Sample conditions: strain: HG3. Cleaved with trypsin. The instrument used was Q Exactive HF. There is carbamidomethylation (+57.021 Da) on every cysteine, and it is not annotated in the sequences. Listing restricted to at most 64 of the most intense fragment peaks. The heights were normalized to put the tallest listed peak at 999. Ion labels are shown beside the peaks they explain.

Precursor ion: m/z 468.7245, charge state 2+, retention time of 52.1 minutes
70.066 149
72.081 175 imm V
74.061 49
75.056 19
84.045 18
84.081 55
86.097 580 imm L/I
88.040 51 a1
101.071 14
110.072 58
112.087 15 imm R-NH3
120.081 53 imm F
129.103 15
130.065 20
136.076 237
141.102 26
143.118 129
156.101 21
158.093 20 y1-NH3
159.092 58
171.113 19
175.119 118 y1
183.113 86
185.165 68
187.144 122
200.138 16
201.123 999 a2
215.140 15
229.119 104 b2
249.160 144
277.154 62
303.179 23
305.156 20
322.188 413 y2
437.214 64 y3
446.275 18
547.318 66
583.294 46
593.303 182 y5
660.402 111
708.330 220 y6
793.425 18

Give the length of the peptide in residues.
Number of residues: 8.

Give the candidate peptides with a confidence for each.
1) DLDGVDFR | 99%

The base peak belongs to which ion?
Identity of m/z 201.123: a2 - the first 2 residues (DL), charge 1+, minus CO.

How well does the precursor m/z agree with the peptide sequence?
The m/z calculates to 468.7247, so the error is -0.4 ppm.